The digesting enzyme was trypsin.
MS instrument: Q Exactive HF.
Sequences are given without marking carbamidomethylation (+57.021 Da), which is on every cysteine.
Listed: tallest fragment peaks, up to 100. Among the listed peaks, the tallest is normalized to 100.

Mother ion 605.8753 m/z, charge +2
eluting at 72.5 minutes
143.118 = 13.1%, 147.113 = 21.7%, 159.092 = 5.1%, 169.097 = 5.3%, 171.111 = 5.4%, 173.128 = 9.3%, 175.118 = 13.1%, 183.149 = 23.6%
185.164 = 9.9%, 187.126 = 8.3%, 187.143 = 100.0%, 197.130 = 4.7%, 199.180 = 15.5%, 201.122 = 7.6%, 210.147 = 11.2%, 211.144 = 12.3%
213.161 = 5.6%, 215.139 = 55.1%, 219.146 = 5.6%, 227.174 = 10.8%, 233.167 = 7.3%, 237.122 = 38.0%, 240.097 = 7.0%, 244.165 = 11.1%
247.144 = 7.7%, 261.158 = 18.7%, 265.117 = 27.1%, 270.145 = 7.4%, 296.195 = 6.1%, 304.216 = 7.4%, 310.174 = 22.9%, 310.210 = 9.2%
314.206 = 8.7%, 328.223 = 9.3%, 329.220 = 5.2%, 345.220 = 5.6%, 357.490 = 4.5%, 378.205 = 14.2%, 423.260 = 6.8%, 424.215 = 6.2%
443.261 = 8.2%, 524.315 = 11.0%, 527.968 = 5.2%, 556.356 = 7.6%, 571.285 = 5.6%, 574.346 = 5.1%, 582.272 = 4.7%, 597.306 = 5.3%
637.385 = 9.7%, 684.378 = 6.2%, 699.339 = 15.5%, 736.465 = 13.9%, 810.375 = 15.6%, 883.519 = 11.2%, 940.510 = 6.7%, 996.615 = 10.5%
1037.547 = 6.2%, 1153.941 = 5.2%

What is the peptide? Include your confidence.
TLLFVITLYK (99%)

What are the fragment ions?
- a2, 187.143
- b2, 215.139
- y2, 310.174
- y1, 147.113
- LF internal, 261.158
- LL-CO internal, 199.180
- TLY internal, 378.205
- y6, 736.465
- y7, 883.519
- y4, 524.315
- LL internal, 227.174
- y8, 996.615
- VI-CO internal, 185.164
- y5, 637.385
- b3, 328.223
- b3-H2O, 310.210
- VIT internal, 314.206
- FV internal, 247.144
- b5-H2O, 556.356
- LF-CO internal, 233.167
- y3, 423.260
- VIT-H2O internal, 296.195
- VI internal, 213.161
- b2-H2O, 197.130